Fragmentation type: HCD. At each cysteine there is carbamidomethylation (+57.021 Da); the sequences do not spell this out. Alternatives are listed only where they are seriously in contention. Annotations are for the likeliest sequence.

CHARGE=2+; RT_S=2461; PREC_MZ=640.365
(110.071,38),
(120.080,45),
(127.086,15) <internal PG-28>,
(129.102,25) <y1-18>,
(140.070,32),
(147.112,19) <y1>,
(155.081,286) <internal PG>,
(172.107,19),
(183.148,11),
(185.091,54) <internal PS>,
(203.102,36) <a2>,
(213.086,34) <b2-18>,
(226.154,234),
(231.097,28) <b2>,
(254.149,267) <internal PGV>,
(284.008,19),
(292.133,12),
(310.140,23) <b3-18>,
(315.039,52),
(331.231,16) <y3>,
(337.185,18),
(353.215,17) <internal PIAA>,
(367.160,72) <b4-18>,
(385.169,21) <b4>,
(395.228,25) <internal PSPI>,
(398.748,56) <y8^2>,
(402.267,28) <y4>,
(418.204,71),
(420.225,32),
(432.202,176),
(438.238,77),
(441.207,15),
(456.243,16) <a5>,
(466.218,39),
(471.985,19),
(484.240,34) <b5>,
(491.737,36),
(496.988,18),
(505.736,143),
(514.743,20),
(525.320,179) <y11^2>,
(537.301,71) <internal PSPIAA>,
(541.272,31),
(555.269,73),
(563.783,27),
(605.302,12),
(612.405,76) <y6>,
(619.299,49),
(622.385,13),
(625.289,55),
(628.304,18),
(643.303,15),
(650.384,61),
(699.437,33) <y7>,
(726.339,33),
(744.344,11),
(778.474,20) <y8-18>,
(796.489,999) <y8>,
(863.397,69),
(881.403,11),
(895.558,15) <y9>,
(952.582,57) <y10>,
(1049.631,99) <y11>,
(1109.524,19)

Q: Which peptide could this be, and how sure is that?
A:
* ETPGVPSPIAALK (99%)

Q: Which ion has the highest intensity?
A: mz=796.489; ion=y8; description=the last 8 residues (PSPIAALK), charge 1+

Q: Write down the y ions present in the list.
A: y1, y3, y4, y6, y7, y8, y9, y10 and y11.